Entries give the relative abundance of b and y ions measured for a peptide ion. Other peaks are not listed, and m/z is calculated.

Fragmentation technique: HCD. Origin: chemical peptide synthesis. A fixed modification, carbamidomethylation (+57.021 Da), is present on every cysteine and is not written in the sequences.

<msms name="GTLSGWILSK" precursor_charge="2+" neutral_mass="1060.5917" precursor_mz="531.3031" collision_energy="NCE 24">
<masses>147.113 159.076 234.145 272.160 347.229 359.193 416.214 452.269 460.313 502.792 602.293 646.392 703.414 715.377 790.446 828.461 903.530</masses>
<heights>6.0 21.0 18.0 5.0 14.0 15.0 1.0 40.0 8.0 2.0 1.0 10.0 53.0 3.0 100.0 3.0 41.0</heights>
<ann>"y1" "b2" "y2" "b3" "y3" "b4" "b5" "y8++" "y4" "y9++" "b6" "y5" "y6" "b7" "y7" "b8" "y8"</ann>
</msms>

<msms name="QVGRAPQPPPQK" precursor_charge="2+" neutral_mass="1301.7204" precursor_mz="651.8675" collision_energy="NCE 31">
<masses>147.113 228.134 369.206 372.224 417.733 441.257 466.259 469.277 512.294 514.785 538.304 566.330 609.347 737.405 791.441 834.458 862.478 931.511 1075.601 1156.622</masses>
<heights>7.0 3.0 8.0 13.0 21.0 4.0 13.0 35.0 5.0 3.0 3.0 81.0 2.0 100.0 5.0 15.0 4.0 3.0 5.0 6.0</heights>
<ann>"y1" "b2" "b7++" "y3" "b8++" "b4" "b9++" "y4" "b5" "b10++" "y10++" "y5" "b6" "b7" "y7" "b8" "y8" "b9" "y10" "b11"</ann>
</msms>

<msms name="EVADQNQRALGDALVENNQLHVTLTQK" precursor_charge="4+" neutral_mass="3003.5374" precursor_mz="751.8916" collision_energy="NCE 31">
<masses>138.089 147.113 229.118 275.171 300.155 376.219 413.743 471.225 489.303 506.744 590.351 648.357 684.829 689.419 712.878 740.741 762.412 783.428 818.954 821.442 826.478 854.473 902.470 911.987 926.149 939.562 940.497 997.039 1012.481 1032.558 1067.621 1181.664 1295.707 1424.749</masses>
<heights>1.6 19.0 52.4 11.1 14.3 34.9 6.3 3.2 14.3 9.5 38.1 38.1 7.9 25.4 73.0 7.9 100.0 12.7 36.5 22.2 54.0 19.0 28.6 11.1 84.1 23.8 44.4 4.8 7.9 1.6 9.5 7.9 12.7 15.9</heights>
<ann>"y2++" "y1" "b2" "y2" "b3" "y3" "y7++" "b8++" "y4" "b9++" "y5" "y11++" "b13++" "y6" "y12++" "y20+++" "y13++" "y21+++" "y14++" "y22+++" "y7" "y15++" "y24+++" "y16++" "y25+++" "y8" "y17++" "y18++" "b9" "y19++" "y9" "y10" "y11" "y12"</ann>
</msms>

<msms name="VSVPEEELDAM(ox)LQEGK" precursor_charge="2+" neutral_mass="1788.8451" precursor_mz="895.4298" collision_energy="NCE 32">
<masses>147.113 187.108 204.134 286.176 333.177 461.235 574.320 721.355 752.845 792.392 802.380 907.419 1020.503 1149.546 1278.588 1407.631 1504.684</masses>
<heights>6.0 26.0 28.0 2.0 24.0 20.0 23.0 33.0 100.0 34.0 9.0 43.0 29.0 20.0 30.0 14.0 34.0</heights>
<ann>"y1" "b2" "y2" "b3" "y3" "y4" "y5" "y6" "y13++" "y7" "y14++" "y8" "y9" "y10" "y11" "y12" "y13"</ann>
</msms>

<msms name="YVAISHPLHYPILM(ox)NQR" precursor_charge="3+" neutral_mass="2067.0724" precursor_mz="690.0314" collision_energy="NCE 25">
<masses>175.119 263.139 334.176 417.220 444.242 447.260 509.777 525.774 534.292 564.256 591.309 594.303 639.835 671.351 677.340 696.377 699.372 752.919 767.901 768.404 790.424 811.417 867.959 881.488 887.477 903.478 953.012 1018.547 1050.540 1181.610 1187.599 1397.736</masses>
<heights>1.1 36.7 22.2 1.1 37.8 3.3 23.3 12.2 1.1 3.3 21.1 2.2 2.2 4.4 10.0 4.4 21.1 1.1 8.9 8.9 4.4 35.5 20.0 2.2 45.6 100.0 4.4 11.1 4.4 8.9 1.1 2.2</heights>
<ann>"y1" "b2" "b3" "y3" "y7++" "b4" "b9++" "y8++" "b5" "y4" "b10++" "y9++" "b11++" "b6" "y5" "b12++" "y11++" "b13++" "y12++" "b7" "y6" "y13++" "y14++" "b8" "y7" "y15++" "y16++" "b9" "y8" "b10" "y9" "y11"</ann>
</msms>